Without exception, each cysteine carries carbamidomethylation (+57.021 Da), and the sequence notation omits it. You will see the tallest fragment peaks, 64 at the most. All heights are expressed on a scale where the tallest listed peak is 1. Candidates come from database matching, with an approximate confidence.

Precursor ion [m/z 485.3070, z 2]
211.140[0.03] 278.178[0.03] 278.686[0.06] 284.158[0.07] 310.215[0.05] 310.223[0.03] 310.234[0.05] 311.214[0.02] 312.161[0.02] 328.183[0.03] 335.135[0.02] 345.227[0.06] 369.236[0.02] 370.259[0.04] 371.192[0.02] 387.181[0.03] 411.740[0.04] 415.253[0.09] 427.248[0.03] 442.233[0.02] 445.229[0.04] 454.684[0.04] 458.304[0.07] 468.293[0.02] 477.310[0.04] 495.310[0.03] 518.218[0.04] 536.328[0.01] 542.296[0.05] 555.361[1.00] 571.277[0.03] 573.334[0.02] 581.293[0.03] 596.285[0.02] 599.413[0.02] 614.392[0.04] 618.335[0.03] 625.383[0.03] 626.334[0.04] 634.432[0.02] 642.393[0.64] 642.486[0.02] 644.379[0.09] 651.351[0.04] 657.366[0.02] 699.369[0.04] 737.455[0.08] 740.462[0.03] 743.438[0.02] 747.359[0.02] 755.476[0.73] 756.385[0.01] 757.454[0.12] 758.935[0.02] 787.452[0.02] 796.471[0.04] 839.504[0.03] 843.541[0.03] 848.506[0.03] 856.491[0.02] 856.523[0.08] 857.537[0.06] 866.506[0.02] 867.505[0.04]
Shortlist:
* LTLSPLIGR (99%)
Mods: none; Monoisotopic mass: 968.6019 Da; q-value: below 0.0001; Source protein: Putative membrane protein insertion efficiency factor (CCNA_00495, B8GZS6); Organism: Caulobacter vibrioides; Observed mass: 968.599 Da
Fragment annotation:
y3	345.227
y4	458.304
y5	555.361
y6	642.393
y7	755.476
y8	856.523
b4	415.253
b6	625.383
y7-H2O	737.455
y7-H2O++	369.236
y8-NH3	839.504
b3-H2O	310.215

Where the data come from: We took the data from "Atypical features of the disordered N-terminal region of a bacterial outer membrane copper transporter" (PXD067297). Sample from Caulobacter vibrioides NA1000. Conditions of this sample: strain: NA1000; medium: PYE. The digesting enzyme was trypsin. MS/MS acquired on timsTOF Pro.